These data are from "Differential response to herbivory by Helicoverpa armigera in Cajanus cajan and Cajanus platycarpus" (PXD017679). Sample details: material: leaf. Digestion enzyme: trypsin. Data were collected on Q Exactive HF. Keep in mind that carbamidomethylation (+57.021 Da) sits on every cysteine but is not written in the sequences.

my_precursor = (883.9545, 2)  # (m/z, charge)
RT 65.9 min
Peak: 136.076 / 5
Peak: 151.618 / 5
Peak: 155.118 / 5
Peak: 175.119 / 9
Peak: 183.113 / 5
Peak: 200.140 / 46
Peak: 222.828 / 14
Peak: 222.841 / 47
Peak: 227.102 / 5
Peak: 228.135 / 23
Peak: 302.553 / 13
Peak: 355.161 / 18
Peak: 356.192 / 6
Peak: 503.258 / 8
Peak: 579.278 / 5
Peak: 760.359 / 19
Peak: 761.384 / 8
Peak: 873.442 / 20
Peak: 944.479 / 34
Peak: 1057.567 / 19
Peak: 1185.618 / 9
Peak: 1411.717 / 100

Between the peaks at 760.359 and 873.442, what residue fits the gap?
A difference of 113.083 is observed; it matches leucine or isoleucine (L/I), residue mass 113.084.

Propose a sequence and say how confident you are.
NIQPEQLAIQEAQER
Probability correct: 0.99

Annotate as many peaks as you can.
y1 at 175.119; a2 at 200.140; int(PE) at 227.102; b2 at 228.135; int(QPE) at 355.161; b3 at 356.192; y4 at 503.258; y6 at 760.359; y13-H2O²⁺ at 761.384; y7 at 873.442; y8 at 944.479; y9 at 1057.567; y10 at 1185.618; y12 at 1411.717

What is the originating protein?
Formation of crista junctions protein 1 (KK1_033244, A0A151RRV1), residues 3 to 17.

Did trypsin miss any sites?
The peptide contains none.

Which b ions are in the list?
b2 and b3.

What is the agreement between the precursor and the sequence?
The m/z calculates to 883.9552, so the error is -0.8 ppm.